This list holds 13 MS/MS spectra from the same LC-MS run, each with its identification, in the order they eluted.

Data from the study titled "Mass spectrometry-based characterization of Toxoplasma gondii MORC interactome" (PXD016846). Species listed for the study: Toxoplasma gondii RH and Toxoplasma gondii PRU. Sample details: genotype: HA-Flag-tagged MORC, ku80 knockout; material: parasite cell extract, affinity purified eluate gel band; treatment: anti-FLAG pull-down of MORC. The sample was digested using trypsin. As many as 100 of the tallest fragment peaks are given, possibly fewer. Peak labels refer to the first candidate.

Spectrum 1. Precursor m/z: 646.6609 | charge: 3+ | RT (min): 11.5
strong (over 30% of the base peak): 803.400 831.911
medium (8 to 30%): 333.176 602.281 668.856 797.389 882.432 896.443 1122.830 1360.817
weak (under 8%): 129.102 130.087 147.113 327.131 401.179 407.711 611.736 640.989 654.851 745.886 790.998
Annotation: 147.113 y1 +K, 333.176 y3 +GE, 602.281 y6 +PGD, 401.179 b3 +RED, 407.711 b7++, 668.856 b13++, 745.886 b15++ +PG, 803.400 b16++ +D, 831.911 b17++ +G, 896.443 b18++ +E, 129.102 y1-H2O, 130.087 y1-NH3, 882.432 y18-H2O++, 797.389 b7-NH3, 640.989 parent-NH3+++, 327.131 internal PGDG
Ranked matches:
1) REDVSARPPAVSAPGDGEK - fairly confident
Modifications: none
Elemental formula: C80H132N26O30
Calculated mass: 1936.9603 Da
Bond coverage: 7 of 18
Protein's organism: Toxoplasma gondii

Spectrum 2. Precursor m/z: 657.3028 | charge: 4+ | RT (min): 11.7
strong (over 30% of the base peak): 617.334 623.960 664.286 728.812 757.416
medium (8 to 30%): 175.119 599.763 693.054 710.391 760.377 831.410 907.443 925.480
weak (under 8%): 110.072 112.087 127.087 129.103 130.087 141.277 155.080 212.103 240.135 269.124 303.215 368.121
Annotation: 175.119 y1 +R, 303.215 y2 +K, 617.334 y6, 760.377 b8, 831.410 b9 +A, 599.763 b12++ +HDD, 664.286 b13++ +E, 728.812 b14++ +E, 127.087 internal GP-CO, 155.080 internal GP, 212.103 internal GPG, 269.124 internal PGN, 368.121 internal HDD, 110.072 H immonium, 112.087 R-NH3 immonium
Ranked matches:
1) RGEGAFAAAHDDEEEGPGNVGGAEKR - fairly confident
Modifications: none
Elemental formula: C107H164N36O42
Calculated mass: 2625.1804 Da
Bond coverage: 8 of 25

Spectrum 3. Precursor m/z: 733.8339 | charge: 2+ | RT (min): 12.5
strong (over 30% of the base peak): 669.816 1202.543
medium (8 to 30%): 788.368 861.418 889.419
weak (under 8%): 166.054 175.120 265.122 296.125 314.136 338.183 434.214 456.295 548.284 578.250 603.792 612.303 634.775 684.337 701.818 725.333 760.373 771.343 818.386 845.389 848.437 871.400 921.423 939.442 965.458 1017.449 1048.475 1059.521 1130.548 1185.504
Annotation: 166.054 y1 +M(ox), 265.122 y2 +V, 578.250 y5 +PTD, 434.214 b3 +NYR, 788.368 b6 +PQE, 889.419 b7 +T, 1202.543 b10 +PTD, 771.343 b6-NH3, 871.400 b7-H2O, 1185.504 b10-NH3, 760.373 a6, 861.418 a7, 296.125 internal PTD-H2O, 314.136 internal PTD
Ranked matches:
1) NYRPQETPTDVM(ox) - fairly confident
Modifications: oxidation on M12
Elemental formula: C61H95N17O23S
Calculated mass: 1465.6507 Da
Bond coverage: 5 of 11
Protein's organism: Toxoplasma gondii

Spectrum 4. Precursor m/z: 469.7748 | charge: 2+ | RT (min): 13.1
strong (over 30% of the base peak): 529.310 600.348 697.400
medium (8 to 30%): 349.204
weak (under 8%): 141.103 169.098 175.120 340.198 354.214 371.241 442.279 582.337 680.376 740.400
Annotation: 175.120 y1 +R, 371.241 y3 +PV, 442.279 y4 +A, 529.310 y5 +S, 600.348 y6 +A, 697.400 y7 +P, 349.204 y7++, 354.214 y3-NH3, 582.337 y6-H2O, 680.376 y7-NH3, 340.198 y7-H2O++, 141.103 internal PA-CO, 169.098 internal PA
Ranked matches:
1) GALPASAPVR - confident
Modifications: none
Elemental formula: C41H71N13O12
Calculated mass: 937.5345 Da
Bond coverage: 6 of 9
Protein's organism: Toxoplasma gondii

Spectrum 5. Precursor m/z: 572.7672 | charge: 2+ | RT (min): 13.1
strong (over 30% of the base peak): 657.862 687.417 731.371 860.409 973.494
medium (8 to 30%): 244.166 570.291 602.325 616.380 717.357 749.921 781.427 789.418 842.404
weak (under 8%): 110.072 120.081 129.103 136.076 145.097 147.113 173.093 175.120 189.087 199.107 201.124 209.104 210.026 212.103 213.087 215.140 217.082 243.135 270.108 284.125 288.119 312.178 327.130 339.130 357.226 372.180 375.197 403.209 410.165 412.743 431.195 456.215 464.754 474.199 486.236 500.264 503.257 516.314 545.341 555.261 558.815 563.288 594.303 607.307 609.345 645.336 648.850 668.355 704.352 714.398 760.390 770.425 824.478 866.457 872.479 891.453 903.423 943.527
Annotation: 147.113 y1 +K, 244.166 y2 +P, 570.291 y5 +PND, 717.357 y6 +F, 903.423 y8 +DA, 129.103 y1-H2O, 456.215 y4-NH3, 339.130 b4-H2O, 410.165 b5-H2O, 120.081 F immonium
Ranked matches:
1) SGPDAFPNDPK - fairly confident
Modifications: none
Elemental formula: C50H73N13O18
Calculated mass: 1143.5197 Da
Bond coverage: 5 of 10
Protein's organism: Toxoplasma gondii
Further peaks fit a co-eluting peptide: TAIEEVQAER/2 at m/z 573.29, with 173.093 b2, 175.120 y1, 375.197 y3, 503.257 y4, 602.325 y5, 731.371 y6, 860.409 y7, 973.494 y8

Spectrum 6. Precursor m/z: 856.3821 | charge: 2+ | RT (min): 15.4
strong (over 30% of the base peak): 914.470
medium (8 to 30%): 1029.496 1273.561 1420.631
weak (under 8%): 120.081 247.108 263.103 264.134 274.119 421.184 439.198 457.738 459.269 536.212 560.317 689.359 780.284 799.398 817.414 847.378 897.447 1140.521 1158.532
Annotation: 459.269 y4, 560.317 y5 +T, 689.359 y6 +E, 817.414 y7 +Q, 914.470 y8 +P, 457.738 y8++, 1029.496 y9 +D, 1158.532 y10 +E, 1273.561 y11 +D, 1420.631 y12 +F, 439.198 b3 +QYF, 799.398 y7-H2O, 897.447 y8-NH3, 1140.521 y10-H2O, 274.119 b2-H2O, 421.184 b3-H2O, 536.212 b4-H2O, 780.284 b6-H2O, 264.134 a2, 847.378 parent-H2O++, 263.103 internal FD, 120.081 F immonium
Ranked matches:
1) QYFDEDPQETNVAR - confident
Modifications: none
Elemental formula: C73H106N20O28
Calculated mass: 1710.7485 Da
Bond coverage: 9 of 13
Protein's organism: Toxoplasma gondii

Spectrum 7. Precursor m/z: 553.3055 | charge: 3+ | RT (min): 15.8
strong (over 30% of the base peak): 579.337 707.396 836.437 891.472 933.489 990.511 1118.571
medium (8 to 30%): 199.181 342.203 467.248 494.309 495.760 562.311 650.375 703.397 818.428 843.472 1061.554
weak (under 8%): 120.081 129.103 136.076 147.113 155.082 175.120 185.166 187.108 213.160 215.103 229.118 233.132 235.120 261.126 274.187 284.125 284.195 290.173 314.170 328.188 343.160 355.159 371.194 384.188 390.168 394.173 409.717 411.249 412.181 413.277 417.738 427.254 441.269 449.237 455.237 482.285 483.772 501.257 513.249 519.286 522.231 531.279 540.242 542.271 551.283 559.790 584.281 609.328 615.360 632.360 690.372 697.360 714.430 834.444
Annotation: 175.120 y1 +R, 274.187 y2 +V, 411.249 y3 +H, 482.285 y4 +A, 579.337 y5 +P, 290.173 y5++, 650.375 y6 +A, 707.396 y7 +G, 836.437 y8 +E, 933.489 y9 +P, 467.248 y9++, 990.511 y10 +G, 495.760 y10++, 1061.554 y11 +A, 531.279 y11++, 1118.571 y12 +G, 559.790 y12++, 609.328 y13++ +V, 342.203 b3 +ILD, 441.269 b4 +V, 233.132 y4-NH3++, 562.311 y5-NH3, 690.372 y7-NH3, 818.428 y8-H2O, 409.717 y8-H2O++, 551.283 y12-NH3++, 199.181 a2, 413.277 a4, 155.082 internal GP, 187.108 internal DV-CO, 215.103 internal DV, 229.118 internal LD, 284.125 internal GPE, 314.170 internal DVV, 328.188 internal LDV, 371.194 internal DVVG, 427.254 internal LDVV
Ranked matches:
1) ILDVVGAGPEGAPAHVR - confident
Modifications: none
Elemental formula: C73H120N22O22
Calculated mass: 1656.8948 Da
Bond coverage: 14 of 16
Protein's organism: Toxoplasma gondii

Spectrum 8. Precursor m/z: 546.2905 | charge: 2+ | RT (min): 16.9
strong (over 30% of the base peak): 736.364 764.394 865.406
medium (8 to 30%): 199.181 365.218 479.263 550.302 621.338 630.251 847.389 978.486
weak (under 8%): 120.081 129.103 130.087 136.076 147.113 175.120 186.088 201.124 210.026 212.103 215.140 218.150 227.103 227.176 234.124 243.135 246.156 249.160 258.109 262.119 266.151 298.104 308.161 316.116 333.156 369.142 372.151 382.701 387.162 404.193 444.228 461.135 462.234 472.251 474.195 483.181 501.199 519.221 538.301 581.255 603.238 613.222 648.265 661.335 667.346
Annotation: 147.113 y1 +K, 218.150 y2 +A, 365.218 y3 +F, 479.263 y4 +N, 550.302 y5 +A, 621.338 y6 +A, 736.364 y7 +D, 865.406 y8 +E, 978.486 y9 +L, 227.176 b2 +LL, 129.103 y1-H2O, 130.087 y1-NH3, 201.124 y2-NH3, 462.234 y4-NH3, 847.389 y8-H2O, 199.181 a2, 186.088 internal AN, 215.140 internal LE-CO, 234.124 internal NF-CO, 243.135 internal LE, 258.109 internal DAA, 262.119 internal NF, 298.104 internal EDA-H2O, 316.116 internal EDA, 333.156 internal ANF, 372.151 internal DAAN, 404.193 internal AANF, 120.081 F immonium
Ranked matches:
1) LLEDAANFAK - confident
Modifications: none
Elemental formula: C49H78N12O16
Calculated mass: 1090.5659 Da
Bond coverage: 9 of 9
Protein's organism: Toxoplasma gondii

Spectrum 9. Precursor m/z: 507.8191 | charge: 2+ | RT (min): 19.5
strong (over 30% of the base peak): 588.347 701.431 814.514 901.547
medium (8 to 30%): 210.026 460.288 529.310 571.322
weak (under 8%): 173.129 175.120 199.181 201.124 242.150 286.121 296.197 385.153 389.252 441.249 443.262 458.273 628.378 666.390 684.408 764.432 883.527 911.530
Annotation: 175.120 y1 +R, 389.252 y3 +TL, 460.288 y4 +A, 588.347 y5 +Q, 701.431 y6 +L, 814.514 y7 +I, 901.547 y8 +S, 201.124 b2 +IS, 443.262 y4-NH3, 571.322 y5-NH3, 684.408 y6-NH3, 296.197 b3-H2O, 173.129 a2, 242.150 internal LQ
Ranked matches:
1) ISILQATLR - confident
Modifications: none
Elemental formula: C45H83N13O13
Calculated mass: 1013.6233 Da
Bond coverage: 7 of 8

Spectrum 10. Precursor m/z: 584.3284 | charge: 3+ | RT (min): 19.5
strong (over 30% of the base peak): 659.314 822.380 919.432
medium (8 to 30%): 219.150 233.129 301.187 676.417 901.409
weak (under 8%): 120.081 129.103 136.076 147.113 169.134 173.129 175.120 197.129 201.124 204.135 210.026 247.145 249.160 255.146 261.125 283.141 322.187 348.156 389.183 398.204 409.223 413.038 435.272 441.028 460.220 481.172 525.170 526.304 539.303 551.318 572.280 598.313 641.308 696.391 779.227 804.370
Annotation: 147.113 y1 +K, 204.135 y2 +G, 301.187 y3 +P, 526.304 y6 +PGA, 201.124 b2 +SL, 129.103 y1-H2O, 173.129 a2
Ranked matches:
1) SLLASVSPSAAALGPGAPGK - fairly confident
Modifications: none
Elemental formula: C77H131N21O25
Calculated mass: 1749.9625 Da
Bond coverage: 5 of 19

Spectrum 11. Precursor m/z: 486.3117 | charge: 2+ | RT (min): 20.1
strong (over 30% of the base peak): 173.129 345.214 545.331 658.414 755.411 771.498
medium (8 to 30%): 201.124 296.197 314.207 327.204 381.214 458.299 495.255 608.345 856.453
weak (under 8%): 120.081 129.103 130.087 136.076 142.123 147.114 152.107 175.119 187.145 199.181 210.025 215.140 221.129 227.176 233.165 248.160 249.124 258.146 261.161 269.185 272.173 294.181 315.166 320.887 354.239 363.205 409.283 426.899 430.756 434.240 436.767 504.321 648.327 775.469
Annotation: 147.114 y1 +K, 248.160 y2 +T, 345.214 y3 +P, 458.299 y4 +L, 545.331 y5 +S, 658.414 y6 +L, 771.498 y7 +L, 201.124 b2 +SL, 314.207 b3 +L, 129.103 y1-H2O, 130.087 y1-NH3, 327.204 y3-H2O, 296.197 b3-H2O, 409.283 b4-H2O, 173.129 a2, 199.181 internal LL-CO, 227.176 internal LL
Ranked matches:
1) SLLLSLPTK - confident
Modifications: none
Elemental formula: C45H82N10O13
Calculated mass: 970.6063 Da
Bond coverage: 7 of 8
Protein's organism: Toxoplasma gondii
Further peaks fit a co-eluting peptide: LTFLNSFK/2 at m/z 485.27, with 215.140 b2, 294.181 y2, 381.214 y3, 495.255 y4, 608.345 y5, 755.411 y6, 856.453 y7

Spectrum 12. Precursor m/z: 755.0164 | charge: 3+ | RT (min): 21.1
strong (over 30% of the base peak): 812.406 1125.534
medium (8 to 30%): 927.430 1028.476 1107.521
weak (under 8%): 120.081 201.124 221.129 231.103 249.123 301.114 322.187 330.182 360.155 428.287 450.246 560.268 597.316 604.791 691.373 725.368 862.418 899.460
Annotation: 322.187 y2 +FR, 450.246 y3 +Q, 597.316 y4 +F, 725.368 y5 +Q, 812.406 y6 +S, 927.430 y7 +D, 1028.476 y8 +T, 1125.534 y9 +P, 201.124 b2 +VT, 691.373 b6, 1107.521 y9-H2O, 330.182 b3-H2O, 560.268 b5-H2O, 221.129 internal TF-CO, 249.123 internal TF, 301.114 internal DGQ, 120.081 F immonium
Ranked matches:
1) VTFTELDGQM(ox)PTDSQFQFR - confident
Modifications: oxidation on M10
Elemental formula: C99H147N25O34S
Calculated mass: 2262.0263 Da
Bond coverage: 10 of 18
Protein's organism: Toxoplasma gondii

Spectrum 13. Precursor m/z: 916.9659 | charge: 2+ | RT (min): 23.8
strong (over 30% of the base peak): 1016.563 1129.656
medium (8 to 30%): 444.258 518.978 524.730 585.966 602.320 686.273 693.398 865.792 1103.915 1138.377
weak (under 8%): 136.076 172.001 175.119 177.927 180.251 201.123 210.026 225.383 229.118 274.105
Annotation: 175.119 y1 +R, 444.258 y4 +PTA, 602.320 y6 +SA, 1016.563 y10, 1129.656 y11 +L, 229.118 b2 +DL, 686.273 b7-H2O, 201.123 a2, 274.105 internal GSE
Ranked matches:
1) DLDSGSELTSLLSAPTAR - fairly confident
Modifications: none
Elemental formula: C76H129N21O31
Calculated mass: 1831.9163 Da
Bond coverage: 6 of 17
Protein's organism: Toxoplasma gondii